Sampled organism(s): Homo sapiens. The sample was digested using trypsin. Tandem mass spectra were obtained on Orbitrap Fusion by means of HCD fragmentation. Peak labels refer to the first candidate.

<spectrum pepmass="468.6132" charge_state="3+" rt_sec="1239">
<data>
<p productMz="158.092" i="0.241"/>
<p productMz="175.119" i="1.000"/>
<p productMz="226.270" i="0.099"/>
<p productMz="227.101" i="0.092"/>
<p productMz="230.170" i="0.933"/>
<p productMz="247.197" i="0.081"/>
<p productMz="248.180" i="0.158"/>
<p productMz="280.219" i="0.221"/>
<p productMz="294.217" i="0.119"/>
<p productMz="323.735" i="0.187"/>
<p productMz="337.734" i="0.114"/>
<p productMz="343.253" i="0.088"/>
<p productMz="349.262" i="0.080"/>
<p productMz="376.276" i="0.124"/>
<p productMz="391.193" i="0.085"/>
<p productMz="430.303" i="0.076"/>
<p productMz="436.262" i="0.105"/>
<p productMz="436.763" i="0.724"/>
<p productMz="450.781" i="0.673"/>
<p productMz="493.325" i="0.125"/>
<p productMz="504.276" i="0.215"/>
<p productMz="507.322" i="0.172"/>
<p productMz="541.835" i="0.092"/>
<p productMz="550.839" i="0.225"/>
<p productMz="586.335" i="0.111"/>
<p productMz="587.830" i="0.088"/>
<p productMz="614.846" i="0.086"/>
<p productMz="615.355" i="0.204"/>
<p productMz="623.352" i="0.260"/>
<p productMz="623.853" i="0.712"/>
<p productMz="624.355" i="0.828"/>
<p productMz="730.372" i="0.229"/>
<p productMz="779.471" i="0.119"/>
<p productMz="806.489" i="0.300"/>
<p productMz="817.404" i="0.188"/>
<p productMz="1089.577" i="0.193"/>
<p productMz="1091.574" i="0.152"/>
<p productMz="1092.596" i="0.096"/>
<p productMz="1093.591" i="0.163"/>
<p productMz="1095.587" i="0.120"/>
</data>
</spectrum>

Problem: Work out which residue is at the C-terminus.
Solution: Arginine, i.e. R.

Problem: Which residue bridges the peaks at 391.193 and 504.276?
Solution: Taking the difference yields 113.083, in agreement with leucine or isoleucine (L/I), residue mass 113.084.

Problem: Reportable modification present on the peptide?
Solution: Yes, as follows: a TMT 6/10/11-plex tag on the N-terminus and a TMT 6/10/11-plex tag on K1.

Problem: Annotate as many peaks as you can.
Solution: 175.119 y1 +R; 391.193 y3 +SE; 504.276 y4 +I; 730.372 y6 +PE; 817.404 y7 +S; 294.217 b1++ +(tmt)-K(tmt); 337.734 b2++ +S; 450.781 b4++ +PE; 507.322 b5++ +I; 550.839 b6++ +S; 615.355 b7++ +E; 158.092 y1-NH3; 541.835 b6-H2O++; 230.170 cleaved tag

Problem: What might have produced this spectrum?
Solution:
* (tmt)-K(tmt)SPEISER: high

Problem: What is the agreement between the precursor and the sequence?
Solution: Using the theoretical m/z of 468.6135, one obtains an error of -0.6 ppm.

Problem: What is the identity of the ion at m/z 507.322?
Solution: For m/z 507.322, the assignment is b5++: the first 5 residues (KSPEI), charge 2+.